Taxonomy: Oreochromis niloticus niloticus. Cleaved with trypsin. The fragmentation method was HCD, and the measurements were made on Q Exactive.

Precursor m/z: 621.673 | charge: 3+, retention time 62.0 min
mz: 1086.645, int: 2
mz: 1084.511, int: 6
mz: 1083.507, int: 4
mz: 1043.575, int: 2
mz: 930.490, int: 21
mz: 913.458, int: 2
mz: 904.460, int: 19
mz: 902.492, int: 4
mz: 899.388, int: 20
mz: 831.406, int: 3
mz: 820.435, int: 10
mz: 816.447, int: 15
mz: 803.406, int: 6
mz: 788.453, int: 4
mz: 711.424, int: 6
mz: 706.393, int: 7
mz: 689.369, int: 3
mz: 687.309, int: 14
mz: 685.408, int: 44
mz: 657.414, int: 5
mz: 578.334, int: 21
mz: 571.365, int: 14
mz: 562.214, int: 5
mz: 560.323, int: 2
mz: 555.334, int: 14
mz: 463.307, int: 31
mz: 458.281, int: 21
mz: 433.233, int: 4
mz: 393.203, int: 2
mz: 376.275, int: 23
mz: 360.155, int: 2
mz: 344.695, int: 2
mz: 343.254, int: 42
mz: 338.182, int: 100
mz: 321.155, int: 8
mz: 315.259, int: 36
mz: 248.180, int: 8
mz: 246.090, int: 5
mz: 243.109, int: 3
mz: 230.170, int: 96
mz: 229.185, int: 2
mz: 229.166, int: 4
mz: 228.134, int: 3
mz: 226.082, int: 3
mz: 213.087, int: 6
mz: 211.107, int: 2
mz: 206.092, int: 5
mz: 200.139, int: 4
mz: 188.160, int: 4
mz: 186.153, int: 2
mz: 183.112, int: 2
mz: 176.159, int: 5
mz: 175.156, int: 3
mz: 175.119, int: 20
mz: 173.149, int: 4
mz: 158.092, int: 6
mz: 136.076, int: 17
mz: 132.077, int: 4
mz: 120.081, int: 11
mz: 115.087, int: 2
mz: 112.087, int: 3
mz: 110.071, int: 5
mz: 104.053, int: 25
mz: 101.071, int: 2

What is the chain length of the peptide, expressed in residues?
Length: 12 residues.

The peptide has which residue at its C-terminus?
K, lysine.

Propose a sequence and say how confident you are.
[TMT6plex]-IDLNMNINQDSK[TMT6plex], 99%

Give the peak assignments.
101.071 [imm Q] | 104.053 [imm M] | 200.139 [internal LN-CO] | 228.134 [internal LN] | 230.170 [cleaved tag] | 243.109 [internal NQ] | 246.090 [internal NM] | 315.259 [a1] | 343.254 [b1] | 344.695 [y4-H2O++] | 376.275 [y1] | 458.281 [b2] | 463.307 [y2] | 560.323 [y3-H2O] | 571.365 [b3] | 578.334 [y3] | 657.414 [a4] | 685.408 [b4] | 689.369 [y4-NH3] | 706.393 [y4] | 788.453 [a5] | 803.406 [y5-NH3] | 816.447 [b5] | 820.435 [y5] | 902.492 [a6] | 913.458 [b6-NH3] | 930.490 [b6] | 1043.575 [b7]

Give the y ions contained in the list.
y1, y2, y3, y4 and y5.

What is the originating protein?
IgM heavy chain secreted form (A0A126CRL5), residues 565 to 576 (not unique: other genes encoding it, 8).